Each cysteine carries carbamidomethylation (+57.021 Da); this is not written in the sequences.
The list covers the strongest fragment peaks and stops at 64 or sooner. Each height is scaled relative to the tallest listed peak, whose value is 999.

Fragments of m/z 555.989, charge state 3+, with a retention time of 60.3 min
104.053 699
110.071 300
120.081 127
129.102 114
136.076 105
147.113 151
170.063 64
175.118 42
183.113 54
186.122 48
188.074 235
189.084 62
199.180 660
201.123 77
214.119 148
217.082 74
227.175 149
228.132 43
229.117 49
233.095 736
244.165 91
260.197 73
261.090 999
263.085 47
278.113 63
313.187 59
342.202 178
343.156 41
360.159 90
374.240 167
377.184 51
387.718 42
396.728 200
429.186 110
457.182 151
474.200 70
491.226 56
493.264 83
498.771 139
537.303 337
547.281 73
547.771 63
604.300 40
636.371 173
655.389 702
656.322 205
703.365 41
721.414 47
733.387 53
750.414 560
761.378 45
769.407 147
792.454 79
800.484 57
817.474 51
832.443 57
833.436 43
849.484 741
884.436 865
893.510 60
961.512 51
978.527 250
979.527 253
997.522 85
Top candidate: INGTNGPVISEIKVPK
Confidence in the match: 90%
Modified residues: none
Theoretical neutral mass: 1664.9461 Da
Explained intensity: 4%
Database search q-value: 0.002
Precursor neutral mass: 1664.945 Da
Marked peaks:
- y1-H2O, 129.102
- y1, 147.113
- b2, 228.132
- y2, 244.165
- y7, 800.484
Probably mixed in: MEVNVYNIK, charge 2, m/z 555.29; its peaks: y2 260.197, b2 261.090, b3 360.159, y3 374.240, b4 474.200, y4 537.303, y5 636.371, y6 750.414, y7 849.484, y8 978.527

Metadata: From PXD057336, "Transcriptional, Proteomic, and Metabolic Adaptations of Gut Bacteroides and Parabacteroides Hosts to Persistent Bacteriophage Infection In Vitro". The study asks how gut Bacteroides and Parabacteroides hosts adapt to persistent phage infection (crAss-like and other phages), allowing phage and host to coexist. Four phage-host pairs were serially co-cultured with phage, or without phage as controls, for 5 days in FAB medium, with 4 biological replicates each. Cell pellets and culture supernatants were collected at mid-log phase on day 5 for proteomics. Digestion enzyme: trypsin. MS/MS on Orbitrap Exploris 480, fragmentation by HCD.